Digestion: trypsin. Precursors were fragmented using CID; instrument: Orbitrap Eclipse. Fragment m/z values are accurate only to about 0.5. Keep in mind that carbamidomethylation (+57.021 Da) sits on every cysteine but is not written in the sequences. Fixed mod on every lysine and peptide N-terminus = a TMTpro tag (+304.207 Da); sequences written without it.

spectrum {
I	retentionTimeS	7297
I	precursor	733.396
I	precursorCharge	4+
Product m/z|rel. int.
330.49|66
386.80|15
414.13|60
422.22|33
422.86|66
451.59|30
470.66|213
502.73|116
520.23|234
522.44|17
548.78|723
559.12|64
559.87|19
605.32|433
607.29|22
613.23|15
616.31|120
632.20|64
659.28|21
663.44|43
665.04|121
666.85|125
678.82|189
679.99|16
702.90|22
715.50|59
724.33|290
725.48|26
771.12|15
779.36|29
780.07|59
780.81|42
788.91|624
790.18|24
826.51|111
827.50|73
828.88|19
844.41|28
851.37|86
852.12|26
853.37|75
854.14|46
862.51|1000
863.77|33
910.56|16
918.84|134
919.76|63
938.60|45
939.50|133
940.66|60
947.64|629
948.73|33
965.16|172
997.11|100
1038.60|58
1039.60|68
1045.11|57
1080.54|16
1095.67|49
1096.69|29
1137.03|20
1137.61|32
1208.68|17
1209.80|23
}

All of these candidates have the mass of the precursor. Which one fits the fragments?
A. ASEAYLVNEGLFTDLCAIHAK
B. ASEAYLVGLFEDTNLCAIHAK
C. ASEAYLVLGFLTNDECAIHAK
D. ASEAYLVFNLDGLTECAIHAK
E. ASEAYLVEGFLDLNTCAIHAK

Answer: B, ASEAYLVGLFEDTNLCAIHAK.

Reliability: 99%
Peak identities: 659.28 = y3 | 502.73 = y6++ | 616.31 = y8++ | 666.85 = y9++ | 724.33 = y10++ | 918.84 = y13++ | 665.04 = y15+++ | 663.44 = b4 | 939.50 = b6 | 1038.60 = b7 | 1095.67 = b8 | 1208.68 = b9 | 678.82 = b10++ | 851.37 = b13++ | 826.51 = b5 or y5-NH3 | 940.66 = b6 iso1 | 1096.69 = b8 iso1